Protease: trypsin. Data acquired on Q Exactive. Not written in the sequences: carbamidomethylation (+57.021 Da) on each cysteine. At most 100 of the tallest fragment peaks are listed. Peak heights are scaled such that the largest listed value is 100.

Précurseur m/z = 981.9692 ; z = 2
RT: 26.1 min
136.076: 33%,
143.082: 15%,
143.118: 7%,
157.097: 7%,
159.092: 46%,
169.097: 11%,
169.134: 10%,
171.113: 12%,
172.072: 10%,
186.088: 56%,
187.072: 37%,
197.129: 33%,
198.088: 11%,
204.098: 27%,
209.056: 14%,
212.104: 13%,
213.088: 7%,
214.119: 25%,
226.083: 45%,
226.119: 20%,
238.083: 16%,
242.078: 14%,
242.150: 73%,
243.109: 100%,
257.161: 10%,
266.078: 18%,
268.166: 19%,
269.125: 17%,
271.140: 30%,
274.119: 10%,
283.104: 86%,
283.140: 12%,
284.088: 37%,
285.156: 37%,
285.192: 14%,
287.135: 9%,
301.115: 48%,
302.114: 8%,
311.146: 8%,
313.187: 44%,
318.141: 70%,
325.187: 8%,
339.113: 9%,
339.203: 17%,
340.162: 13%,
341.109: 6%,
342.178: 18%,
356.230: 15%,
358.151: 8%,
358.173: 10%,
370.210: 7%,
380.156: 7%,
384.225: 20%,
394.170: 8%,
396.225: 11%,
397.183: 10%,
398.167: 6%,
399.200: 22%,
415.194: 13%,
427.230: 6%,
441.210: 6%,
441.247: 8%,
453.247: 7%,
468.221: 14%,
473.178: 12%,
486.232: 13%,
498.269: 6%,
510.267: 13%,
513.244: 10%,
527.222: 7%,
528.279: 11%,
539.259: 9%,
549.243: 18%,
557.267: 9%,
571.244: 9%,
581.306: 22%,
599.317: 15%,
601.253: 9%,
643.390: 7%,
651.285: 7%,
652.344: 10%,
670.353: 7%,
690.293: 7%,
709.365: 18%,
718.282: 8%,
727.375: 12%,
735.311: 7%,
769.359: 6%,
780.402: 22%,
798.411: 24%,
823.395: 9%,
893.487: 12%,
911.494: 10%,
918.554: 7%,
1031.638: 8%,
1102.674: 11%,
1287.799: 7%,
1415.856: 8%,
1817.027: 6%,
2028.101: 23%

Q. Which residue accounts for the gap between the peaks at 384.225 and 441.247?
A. Subtraction gives 57.022, which matches the residue mass of glycine (G) (57.021).

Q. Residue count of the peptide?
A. Peptide length = 20 residues.

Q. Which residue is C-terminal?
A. Glycine, written G.

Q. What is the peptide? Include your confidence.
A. AAVAAGGTQALYDWNGVNQG
Probability correct: 99%

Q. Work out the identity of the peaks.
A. 204.098 -> y2, 318.141 -> y3, 143.082 -> b2, 242.150 -> b3, 313.187 -> b4, 384.225 -> b5, 441.247 -> b6, 498.269 -> b7, 599.317 -> b8, 727.375 -> b9, 798.411 -> b10, 911.494 -> b11, 186.088 -> y2-H2O, 187.072 -> y2-NH3, 301.115 -> y3-NH3, 399.200 -> y4-H2O, 571.244 -> y6-NH3, 581.306 -> b8-H2O, 709.365 -> b9-H2O, 780.402 -> b10-H2O, 893.487 -> b11-H2O, 285.192 -> a4, 356.230 -> a5, 269.125 -> GTQ-H2O internal, 271.140 -> NGV internal, 287.135 -> GTQ internal, 342.178 -> VNQ internal, 358.151 -> WNG internal, 358.173 -> GTQA internal, 473.178 -> DWNG internal, 136.076 -> imm Y, 159.092 -> imm W

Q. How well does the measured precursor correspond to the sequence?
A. Computed m/z 981.9689, giving +0.4 ppm error.